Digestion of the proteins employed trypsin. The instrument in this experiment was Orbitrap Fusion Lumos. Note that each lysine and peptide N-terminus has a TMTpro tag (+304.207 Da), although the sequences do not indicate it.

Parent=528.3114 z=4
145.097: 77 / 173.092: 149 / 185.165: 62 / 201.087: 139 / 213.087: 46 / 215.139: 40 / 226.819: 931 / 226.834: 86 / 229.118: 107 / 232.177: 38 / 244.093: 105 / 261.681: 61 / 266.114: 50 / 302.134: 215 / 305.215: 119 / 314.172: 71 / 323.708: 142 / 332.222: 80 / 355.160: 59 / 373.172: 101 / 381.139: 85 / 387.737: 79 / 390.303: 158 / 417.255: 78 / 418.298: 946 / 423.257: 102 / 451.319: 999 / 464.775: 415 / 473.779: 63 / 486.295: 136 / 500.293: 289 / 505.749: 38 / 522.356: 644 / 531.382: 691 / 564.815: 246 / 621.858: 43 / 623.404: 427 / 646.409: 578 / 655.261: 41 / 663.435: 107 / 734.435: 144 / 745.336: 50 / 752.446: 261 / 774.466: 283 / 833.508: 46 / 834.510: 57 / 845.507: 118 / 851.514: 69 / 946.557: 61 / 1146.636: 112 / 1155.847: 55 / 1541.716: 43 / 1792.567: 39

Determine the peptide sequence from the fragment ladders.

From precursor m/z 528.3114 and charge 4+, the neutral mass comes to 2109.216 Da.

Reading from the C-terminal end, the y series starts at water plus a proton (19.018):
y1 451.319: +432.301 = K(+304.21)
y2 522.356: +71.037 = A
y3 623.404: +101.048 = T
y4 752.446: +129.042 = E
y5 851.514: +99.068 = V
Last y -> MH+ (whole peptide): 1258.71 = an unassigned stretch

Reading the b ions from the N-terminus, with a proton (1.007) as the start:
b1 418.298: +417.291 = L/I with the terminal +304.21
b2 531.382: +113.084 = L/I
b3 646.409: +115.027 = D
b4 774.466: +128.057 = Q
b5 845.507: +71.041 = A
b6 946.557: +101.050 = T
b8 1146.636: +200.079 = a gap that fits A + E, or C + P (order open)

Given the precursor mass, the b ion at 1146.636 and the y ion at 851.514 break bonds that are 113.08 apart: L/I

So far the sequence reads LLDQAT[gap 200.079]LVETAK, with masses in place of the unread parts. L is written for L/I.

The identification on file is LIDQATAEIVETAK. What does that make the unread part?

AE accounts for the 200.079 gap (calc. 200.080).
The peptide's calculated mass is 2109.218 Da.

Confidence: 0.99
Assigned peaks: int. AT-CO (145.097); int. AT (173.092); int. AE (201.087); int. ID (229.118); int. DQ (244.093); y2 2+ (261.681); int. TAE (302.134); whole tag (305.215); int. AEI (314.172); int. ATAE (373.172); a1 (390.303); y5-H2O 2+ (417.255); b1 (418.298); y1 (451.319); y2 (522.356); b2 (531.382); y3 (623.404); b3 (646.409); y4-H2O (734.435); y4 (752.446); b4 (774.466); y5-H2O (833.508); b5 (845.507); y5 (851.514); b6 (946.557); b8 (1146.636)